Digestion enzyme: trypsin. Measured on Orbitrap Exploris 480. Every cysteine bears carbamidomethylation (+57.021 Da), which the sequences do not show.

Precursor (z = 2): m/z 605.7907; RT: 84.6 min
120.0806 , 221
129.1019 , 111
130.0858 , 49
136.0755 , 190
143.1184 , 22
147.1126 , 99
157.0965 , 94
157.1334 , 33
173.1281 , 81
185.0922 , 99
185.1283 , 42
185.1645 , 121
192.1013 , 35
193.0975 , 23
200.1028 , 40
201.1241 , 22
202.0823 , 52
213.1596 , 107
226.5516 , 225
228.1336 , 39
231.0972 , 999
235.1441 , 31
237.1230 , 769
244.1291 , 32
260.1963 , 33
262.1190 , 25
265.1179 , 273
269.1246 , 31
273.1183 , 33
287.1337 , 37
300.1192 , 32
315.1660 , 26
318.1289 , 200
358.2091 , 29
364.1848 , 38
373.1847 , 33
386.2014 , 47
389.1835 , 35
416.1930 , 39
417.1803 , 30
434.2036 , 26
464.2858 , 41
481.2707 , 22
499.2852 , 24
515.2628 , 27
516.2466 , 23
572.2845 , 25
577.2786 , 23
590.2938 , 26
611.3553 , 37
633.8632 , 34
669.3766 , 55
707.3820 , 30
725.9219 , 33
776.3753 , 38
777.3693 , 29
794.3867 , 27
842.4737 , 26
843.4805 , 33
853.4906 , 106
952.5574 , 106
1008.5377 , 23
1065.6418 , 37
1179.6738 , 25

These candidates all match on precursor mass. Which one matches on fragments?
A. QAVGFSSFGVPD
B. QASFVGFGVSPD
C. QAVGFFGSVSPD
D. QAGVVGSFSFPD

B, QASFVGFGVSPD.

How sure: confident
Annotation: 231.0972 y2 +PD | 318.1289 y3 +S | 777.3693 y8 | 200.1028 b2 +QA | 287.1337 b3 +S | 434.2036 b4 +F | 590.2938 b6 +VG | 794.3867 b8 +FG | 300.1192 y3-H2O | 269.1246 b3-H2O | 416.1930 b4-H2O | 417.1803 b4-NH3 | 515.2628 b5-H2O | 516.2466 b5-NH3 | 572.2845 b6-H2O | 776.3753 b8-H2O | 244.1291 int(GVS) | 262.1190 int(GFG) | 120.0806 immonium F